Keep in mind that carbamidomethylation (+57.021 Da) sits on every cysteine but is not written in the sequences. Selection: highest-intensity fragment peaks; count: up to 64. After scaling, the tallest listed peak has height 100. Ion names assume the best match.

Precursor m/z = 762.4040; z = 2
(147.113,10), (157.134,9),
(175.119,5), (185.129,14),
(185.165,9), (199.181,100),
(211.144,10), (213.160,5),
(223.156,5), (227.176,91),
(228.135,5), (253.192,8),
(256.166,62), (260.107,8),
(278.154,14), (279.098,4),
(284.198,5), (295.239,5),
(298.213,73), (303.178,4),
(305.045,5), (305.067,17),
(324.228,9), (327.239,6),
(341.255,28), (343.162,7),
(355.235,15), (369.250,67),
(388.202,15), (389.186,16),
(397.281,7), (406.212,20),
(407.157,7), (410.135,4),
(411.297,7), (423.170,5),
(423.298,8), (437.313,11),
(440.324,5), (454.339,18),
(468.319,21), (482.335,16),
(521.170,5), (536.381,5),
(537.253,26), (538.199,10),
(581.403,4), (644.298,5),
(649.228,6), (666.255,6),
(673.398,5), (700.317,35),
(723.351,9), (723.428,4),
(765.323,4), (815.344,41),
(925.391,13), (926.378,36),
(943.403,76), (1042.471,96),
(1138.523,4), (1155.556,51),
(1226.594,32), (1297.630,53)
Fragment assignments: y1 (147.113) | int(LA-CO) (157.134) | int(LA) (185.129) | int(LV-CO) (185.165) | a2 (199.181) | int(LV) (213.160) | b2 (227.176) | int(VQ) (228.135) | int(LAA) (256.166) | int(MQ) (260.107) | y2 (278.154) | int(DY) (279.098) | int(ALV) (284.198) | b3 (298.213) | a4 (341.255) | int(VQD) (343.162) | int(AALV) (355.235) | b4 (369.250) | y3-H2O (388.202) | y3-NH3 (389.186) | y3 (406.212) | int(QDY) (407.157) | int(YMQ) (423.170) | a5 (454.339) | b5 (482.335) | y4 (537.253) | int(QDYM) (538.199) | b6 (581.403) | y5 (700.317) | y6 (815.344) | y7-H2O (925.391) | y7-NH3 (926.378) | y7 (943.403) | y8 (1042.471) | y9-NH3 (1138.523) | y9 (1155.556) | y10 (1226.594) | y11 (1297.630)
Proposed sequence: LLAALVQDYMQMK
Certainty: high
Modified residues: none
Formula: C68H114N16O19S2
Calculated mass: 1522.7888 Da
Matched intensity: 86%
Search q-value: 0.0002
Protein's organism: Mus musculus
Order not fixed by the main ion series: none

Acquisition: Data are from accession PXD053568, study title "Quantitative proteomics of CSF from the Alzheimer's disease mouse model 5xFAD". Sample origin: Mus musculus. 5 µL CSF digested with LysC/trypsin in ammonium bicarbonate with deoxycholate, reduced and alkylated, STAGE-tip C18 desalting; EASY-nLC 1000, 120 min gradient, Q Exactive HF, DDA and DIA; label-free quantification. Sample details: material: cerebrospinal fluid. Digested with trypsin. Spectra were acquired by HCD fragmentation; the instrument was Q Exactive HF.